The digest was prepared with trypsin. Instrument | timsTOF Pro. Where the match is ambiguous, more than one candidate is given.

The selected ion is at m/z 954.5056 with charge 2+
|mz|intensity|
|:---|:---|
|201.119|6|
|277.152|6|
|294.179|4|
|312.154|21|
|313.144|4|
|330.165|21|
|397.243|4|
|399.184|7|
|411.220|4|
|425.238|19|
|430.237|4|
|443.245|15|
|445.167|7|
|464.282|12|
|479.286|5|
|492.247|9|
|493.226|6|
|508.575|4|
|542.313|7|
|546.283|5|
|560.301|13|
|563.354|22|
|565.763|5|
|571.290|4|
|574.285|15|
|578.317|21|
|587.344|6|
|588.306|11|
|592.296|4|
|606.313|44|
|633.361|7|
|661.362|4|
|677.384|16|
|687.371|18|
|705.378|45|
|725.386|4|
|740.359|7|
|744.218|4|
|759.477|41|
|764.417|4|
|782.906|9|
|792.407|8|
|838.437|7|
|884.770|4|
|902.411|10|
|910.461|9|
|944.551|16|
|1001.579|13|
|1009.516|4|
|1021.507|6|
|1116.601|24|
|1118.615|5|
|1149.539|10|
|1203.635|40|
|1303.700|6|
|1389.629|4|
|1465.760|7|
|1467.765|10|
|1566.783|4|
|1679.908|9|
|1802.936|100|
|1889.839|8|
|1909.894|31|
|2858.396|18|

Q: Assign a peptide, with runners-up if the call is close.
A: DLTLYVSDGGQPVVGLFK [99%]

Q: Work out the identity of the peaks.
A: 277.152 -> y2-17, 294.179 -> y2, 312.154 -> b3-18, 330.165 -> b3, 425.238 -> b4-18, 443.245 -> b4, 464.282 -> y4, 563.354 -> y5, 578.317 -> a5, 588.306 -> b5-18, 606.313 -> b5, 677.384 -> a6, 687.371 -> b6-18, 705.378 -> b6, 759.477 -> y7, 764.417 -> a7, 792.407 -> b7, 944.551 -> y9, 1001.579 -> y10, 1116.601 -> y11, 1149.539 -> b11, 1203.635 -> y12, 1465.760 -> y14, 1679.908 -> y16

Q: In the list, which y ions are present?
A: y2, y4, y5, y7, y9, y10, y11, y12, y14 and y16.